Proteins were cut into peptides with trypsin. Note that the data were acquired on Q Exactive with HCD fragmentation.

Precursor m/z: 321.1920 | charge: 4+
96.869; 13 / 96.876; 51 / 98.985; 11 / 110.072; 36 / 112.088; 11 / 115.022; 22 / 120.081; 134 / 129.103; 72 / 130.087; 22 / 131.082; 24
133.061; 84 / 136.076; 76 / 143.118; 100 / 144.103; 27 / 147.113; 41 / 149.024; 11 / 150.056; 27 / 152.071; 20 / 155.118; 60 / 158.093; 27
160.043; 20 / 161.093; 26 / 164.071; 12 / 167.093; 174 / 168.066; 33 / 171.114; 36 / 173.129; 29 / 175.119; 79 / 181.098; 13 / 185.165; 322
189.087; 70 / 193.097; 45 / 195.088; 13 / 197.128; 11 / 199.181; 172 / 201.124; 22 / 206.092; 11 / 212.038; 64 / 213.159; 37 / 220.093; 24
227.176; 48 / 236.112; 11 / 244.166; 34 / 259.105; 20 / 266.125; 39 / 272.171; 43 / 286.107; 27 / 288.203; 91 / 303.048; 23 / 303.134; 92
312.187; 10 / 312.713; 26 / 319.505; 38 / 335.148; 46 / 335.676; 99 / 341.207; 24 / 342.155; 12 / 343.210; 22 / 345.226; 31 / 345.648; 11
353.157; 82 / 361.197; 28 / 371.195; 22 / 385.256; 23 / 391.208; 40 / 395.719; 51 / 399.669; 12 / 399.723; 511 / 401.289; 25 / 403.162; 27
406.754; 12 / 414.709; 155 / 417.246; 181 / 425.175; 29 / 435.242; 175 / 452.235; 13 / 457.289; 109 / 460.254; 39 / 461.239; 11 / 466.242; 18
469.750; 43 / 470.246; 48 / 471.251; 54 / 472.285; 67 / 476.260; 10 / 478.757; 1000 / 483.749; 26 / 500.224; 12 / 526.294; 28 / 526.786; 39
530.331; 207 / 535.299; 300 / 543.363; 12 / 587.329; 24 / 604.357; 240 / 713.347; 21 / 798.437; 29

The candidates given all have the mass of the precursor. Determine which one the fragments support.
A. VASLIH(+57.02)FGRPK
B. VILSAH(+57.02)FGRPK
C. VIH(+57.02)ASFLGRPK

B fits best.

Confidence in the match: fairly confident, 90%
Identified fragments:
478.76	y8²⁺
399.72	y6²⁺
185.17	a2
535.30	y9²⁺
604.36	y5
435.24	y7²⁺
199.18	int IL-CO
120.08	immonium F
457.29	y4
353.16	int SAH(+57.02)
129.10	y1-H2O
470.25	y8-NH3²⁺
227.18	int IL
335.15	int SAH(+57.02)-H2O
469.75	y8-H2O²⁺
147.11	y1
391.21	y6-NH3²⁺
266.13	int AH(+57.02)
526.79	y9-NH3²⁺
319.51	y8³⁺
213.16	b2
110.07	immonium H
244.17	y2
173.13	int LS-CO
798.44	y6
526.29	y9-H2O²⁺
361.20	int FGR
587.33	y5-NH3
201.12	int LS
130.09	y1-NH3
466.24	int LSAH(+57.02)
342.16	int H(+57.02)F
500.22	int SAH(+57.02)F
112.09	immonium R-NH3